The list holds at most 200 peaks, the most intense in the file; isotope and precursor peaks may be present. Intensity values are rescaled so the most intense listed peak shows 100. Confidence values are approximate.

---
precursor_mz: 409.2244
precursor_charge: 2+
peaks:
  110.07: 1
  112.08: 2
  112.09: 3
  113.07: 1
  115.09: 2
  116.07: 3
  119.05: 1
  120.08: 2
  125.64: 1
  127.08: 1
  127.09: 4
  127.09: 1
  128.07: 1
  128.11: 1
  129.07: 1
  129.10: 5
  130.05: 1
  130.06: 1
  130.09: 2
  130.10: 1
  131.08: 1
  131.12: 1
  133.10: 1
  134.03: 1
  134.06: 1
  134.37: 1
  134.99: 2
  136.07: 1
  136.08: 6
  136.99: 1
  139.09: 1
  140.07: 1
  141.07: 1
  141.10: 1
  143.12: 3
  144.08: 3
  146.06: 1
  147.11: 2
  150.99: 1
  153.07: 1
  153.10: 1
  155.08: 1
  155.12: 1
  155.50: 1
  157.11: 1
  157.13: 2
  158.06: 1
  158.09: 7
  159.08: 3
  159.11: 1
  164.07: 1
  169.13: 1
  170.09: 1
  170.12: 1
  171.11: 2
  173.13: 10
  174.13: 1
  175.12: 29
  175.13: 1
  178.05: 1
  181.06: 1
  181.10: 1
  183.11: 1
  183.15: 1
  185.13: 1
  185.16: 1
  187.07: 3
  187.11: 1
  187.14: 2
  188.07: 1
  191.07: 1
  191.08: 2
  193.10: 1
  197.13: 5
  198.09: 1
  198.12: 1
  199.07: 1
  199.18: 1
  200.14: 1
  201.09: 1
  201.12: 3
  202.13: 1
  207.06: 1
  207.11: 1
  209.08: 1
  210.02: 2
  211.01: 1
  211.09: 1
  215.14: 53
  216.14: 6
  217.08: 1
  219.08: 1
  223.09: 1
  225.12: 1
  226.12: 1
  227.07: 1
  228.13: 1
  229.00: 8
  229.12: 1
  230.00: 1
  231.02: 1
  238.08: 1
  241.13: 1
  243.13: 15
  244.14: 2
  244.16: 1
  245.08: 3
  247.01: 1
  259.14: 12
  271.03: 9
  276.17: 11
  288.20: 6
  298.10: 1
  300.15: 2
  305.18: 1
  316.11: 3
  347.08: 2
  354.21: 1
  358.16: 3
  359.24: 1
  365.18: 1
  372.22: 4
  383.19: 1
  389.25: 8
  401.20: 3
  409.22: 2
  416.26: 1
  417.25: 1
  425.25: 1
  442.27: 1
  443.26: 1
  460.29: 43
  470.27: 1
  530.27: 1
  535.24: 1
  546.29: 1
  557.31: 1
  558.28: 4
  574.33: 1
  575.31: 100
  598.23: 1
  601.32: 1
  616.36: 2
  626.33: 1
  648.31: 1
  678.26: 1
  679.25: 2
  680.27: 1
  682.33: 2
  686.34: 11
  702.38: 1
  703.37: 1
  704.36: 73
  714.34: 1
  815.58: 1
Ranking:
- IQ[Deamidated]DALTR, almost certain
Monoisotopic mass: 816.4341 Da | Intensity explained: 72% | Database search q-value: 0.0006 | Source protein: Band 7 protein (SEA0027, Q54704) | Protein's organism: Synechococcus elongatus
Peak identities:
mz,ion
112.09,immonium R-NH3
157.11,y1-H2O
157.13,int. AL-CO
158.09,y1-NH3
159.08,int. DA-CO
175.12,y1
185.13,int. AL
187.07,int. DA
188.07,int. DA isotope
215.14,a2
216.14,a2 isotope
217.08,int. Q[Deamidated]D-CO
225.12,b2-H2O
243.13,b2
244.14,b2 isotope
245.08,int. Q[Deamidated]D
259.14,y2-NH3
276.17,y2
300.15,int. DAL
316.11,int. Q[Deamidated]DA
358.16,b3
372.22,y3-NH3
389.25,y3
401.20,int. DALT
442.27,y4-H2O
443.26,y4-NH3
460.29,y4
557.31,y5-H2O
558.28,y5-NH3
575.31,y5
686.34,y6-H2O
704.36,y6

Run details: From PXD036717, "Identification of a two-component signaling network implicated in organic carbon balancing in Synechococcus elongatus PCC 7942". The specimen is from Synechococcus elongatus PCC 7942 = FACHB-805. Recorded for this sample: strain: PCC 7942; material: cells; genotype: sucrose export strain (CscB-SPS); extract: streptavidin-enriched biotinylated proteins; comparison: ManS-APEX2 bait versus parent strain without fusion. Proteolysis was carried out with trypsin. The instrument was Q Exactive. Fragments with a clear isotope pattern were recalculated as singly charged ions.